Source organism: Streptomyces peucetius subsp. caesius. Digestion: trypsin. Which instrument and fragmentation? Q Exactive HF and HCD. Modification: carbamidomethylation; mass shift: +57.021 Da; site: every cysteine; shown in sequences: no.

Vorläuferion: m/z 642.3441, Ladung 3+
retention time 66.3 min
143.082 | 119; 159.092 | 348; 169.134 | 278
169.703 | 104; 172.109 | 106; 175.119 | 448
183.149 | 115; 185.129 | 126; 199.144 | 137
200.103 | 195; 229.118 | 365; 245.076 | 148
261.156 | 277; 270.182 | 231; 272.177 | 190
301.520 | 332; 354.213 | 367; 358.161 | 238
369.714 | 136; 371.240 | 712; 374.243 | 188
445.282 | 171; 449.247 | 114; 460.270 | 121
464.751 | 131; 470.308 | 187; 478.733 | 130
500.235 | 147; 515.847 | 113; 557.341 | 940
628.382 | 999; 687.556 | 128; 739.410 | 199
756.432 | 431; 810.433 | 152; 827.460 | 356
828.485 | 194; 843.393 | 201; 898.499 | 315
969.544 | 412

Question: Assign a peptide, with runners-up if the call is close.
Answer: LDELGEWLAAAQASVPVR
Posterior probability: 0.99
Not ruled out: none in contention

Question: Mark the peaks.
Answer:
143.08  internal AA
159.09  imm. W
172.11  internal AQ-CO
175.12  y1
185.13  internal LA
200.10  internal AQ
229.12  b2
245.08  internal DE
354.21  y3-NH3
358.16  b3
369.71  y7-H2O++
371.24  y3
470.31  y4
557.34  y5
628.38  y6
739.41  y7-NH3
756.43  y7
810.43  y8-NH3
827.46  y8
843.39  b7
898.50  y9
969.54  y10

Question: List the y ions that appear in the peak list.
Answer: y1, y3, y4, y5, y6, y7, y8, y9 and y10.

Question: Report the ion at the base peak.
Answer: You are looking at y6 at m/z 628.382, which corresponds to the last 6 residues (ASVPVR), charge 1+.

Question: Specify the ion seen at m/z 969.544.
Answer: The ion at m/z 969.544 is y10, corresponding to the last 10 residues (AAAQASVPVR), charge 1+.